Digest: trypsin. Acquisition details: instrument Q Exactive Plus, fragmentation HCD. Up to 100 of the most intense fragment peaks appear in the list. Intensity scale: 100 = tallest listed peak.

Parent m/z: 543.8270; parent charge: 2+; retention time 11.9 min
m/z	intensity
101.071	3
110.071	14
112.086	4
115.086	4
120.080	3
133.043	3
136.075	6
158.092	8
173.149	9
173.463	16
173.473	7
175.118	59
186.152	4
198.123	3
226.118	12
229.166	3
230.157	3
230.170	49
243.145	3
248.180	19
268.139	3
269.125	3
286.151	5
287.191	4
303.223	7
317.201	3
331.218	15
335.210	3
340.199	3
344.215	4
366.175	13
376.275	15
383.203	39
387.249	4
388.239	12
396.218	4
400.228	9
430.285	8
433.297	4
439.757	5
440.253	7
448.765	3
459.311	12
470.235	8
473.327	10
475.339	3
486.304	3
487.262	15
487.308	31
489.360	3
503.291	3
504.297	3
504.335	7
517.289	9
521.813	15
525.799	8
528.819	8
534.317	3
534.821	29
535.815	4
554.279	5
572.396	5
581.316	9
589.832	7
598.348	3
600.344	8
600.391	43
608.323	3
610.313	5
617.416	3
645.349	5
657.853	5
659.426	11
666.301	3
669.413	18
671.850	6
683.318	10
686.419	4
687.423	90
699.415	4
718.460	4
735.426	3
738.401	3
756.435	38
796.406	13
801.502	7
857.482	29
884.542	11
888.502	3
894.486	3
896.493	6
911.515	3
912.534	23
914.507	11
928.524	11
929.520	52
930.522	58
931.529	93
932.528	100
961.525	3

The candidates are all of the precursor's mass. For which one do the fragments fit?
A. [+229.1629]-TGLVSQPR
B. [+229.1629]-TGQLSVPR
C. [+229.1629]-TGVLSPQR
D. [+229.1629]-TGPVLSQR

C
b and y ions matched in the spectrum: 10 for A, 6 for B, 12 for C and 7 for D.

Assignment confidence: near certain
Annotated peaks: 101.071 = immonium Q | 112.086 = immonium R-NH3 | 158.092 = y1-NH3 | 175.118 = y1 | 230.170 = whole tag | 286.151 = y2-NH3 | 303.223 = a1 | 331.218 = b1 | 383.203 = y3-NH3 | 388.239 = b2 | 400.228 = y3 | 459.311 = a3 | 470.235 = y4-NH3 | 487.262 = y4 | 487.308 = b3 | 534.821 = parent-H2O^2 | 572.396 = a4 | 600.344 = y5 | 600.391 = b4 | 659.426 = a5 | 669.413 = b5-H2O | 687.423 = b5 | 699.415 = y6 | 756.435 = y7 | 884.542 = a7 | 912.534 = b7